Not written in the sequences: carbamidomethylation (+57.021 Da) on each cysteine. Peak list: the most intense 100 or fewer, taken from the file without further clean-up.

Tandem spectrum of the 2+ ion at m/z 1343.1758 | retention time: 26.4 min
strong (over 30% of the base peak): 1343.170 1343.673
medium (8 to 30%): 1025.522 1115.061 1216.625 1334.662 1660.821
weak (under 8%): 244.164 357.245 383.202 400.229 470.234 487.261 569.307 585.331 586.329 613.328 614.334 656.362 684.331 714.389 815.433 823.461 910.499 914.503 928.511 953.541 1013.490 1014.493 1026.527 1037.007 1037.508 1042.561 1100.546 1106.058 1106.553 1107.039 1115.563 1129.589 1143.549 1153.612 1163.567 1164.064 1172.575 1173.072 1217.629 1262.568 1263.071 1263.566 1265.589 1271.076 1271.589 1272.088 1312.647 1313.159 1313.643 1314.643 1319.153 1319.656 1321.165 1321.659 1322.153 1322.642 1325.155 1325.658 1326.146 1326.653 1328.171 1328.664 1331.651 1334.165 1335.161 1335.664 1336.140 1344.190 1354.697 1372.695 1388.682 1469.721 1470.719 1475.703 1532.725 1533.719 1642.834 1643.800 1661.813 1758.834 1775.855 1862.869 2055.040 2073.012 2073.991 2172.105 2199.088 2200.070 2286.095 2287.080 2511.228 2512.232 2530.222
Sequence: VLEDRPLSDKGSGDSSQVTQVSPQR
Match confidence: very strong, 99%
Elemental formula: C110H185N35O43
Calculated mass: 2684.3365 Da
Share of listed intensity explained: 92%
Cleavages seen: 20 of 24
Precursor neutral mass: 2684.337 Da
Fragment assignments: 383.20 y3-NH3+, 400.23 y3+, 470.23 y4-NH3+, 487.26 y4+, 569.31 y5-NH3+, 585.33 a5+, 586.33 y5+, 613.33 b5+, 614.33 b5+ 13C, 714.39 y6+, 815.43 y7+, 823.46 b7+, 910.50 b8+, 914.50 y8+, 1025.52 b9+, 1026.53 b9+ 13C, 1037.01 y20++, 1037.51 y20++ 13C, 1042.56 y9+, 1106.06 y21-H2O++, 1106.55 y21-NH3++, 1115.06 y21++, 1115.56 y21++ 13C, 1129.59 y10+, 1143.55 b22++, 1153.61 b10+, 1163.57 y22-H2O++, 1164.06 y22-NH3++, 1172.58 y22++, 1173.07 y22++ 13C, 1216.63 y11+, 1217.63 y11+ 13C, 1313.64 y12-H2O+, 1314.64 y12-H2O+ 13C, 1331.65 y12+, 1334.17 p-H2O++, 1334.66 p-H2O++ 13C, 1335.16 p-H2O++ 13C2, 1335.66 p-H2O++ 13C3, 1343.17 p++, 1343.67 p++ 13C, 1354.70 b13+, 1388.68 y13+, 1469.72 b14+, 1470.72 b14+ 13C, 1475.70 y14+, 1532.73 y15+, 1533.72 y15+ 13C, 1643.80 b16+, 1660.82 y16+, 1661.81 y16+ 13C, 1758.83 y17-NH3+, 1775.86 y17+, 1862.87 y18+, 2073.01 y20+, 2199.09 b21+, 2286.10 b22+, 2287.08 b22+ 13C, 2511.23 b24+, 2512.23 b24+ 13C

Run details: Sample: Homo sapiens. Experimental condition: clinical group: rheumatoid arthritis; material: CD56+ NK cells; treatment: tocilizumab; time: 4 months; method: LC-MS/MS Q Exactive. The protease used was trypsin. MS/MS fragmentation: HCD.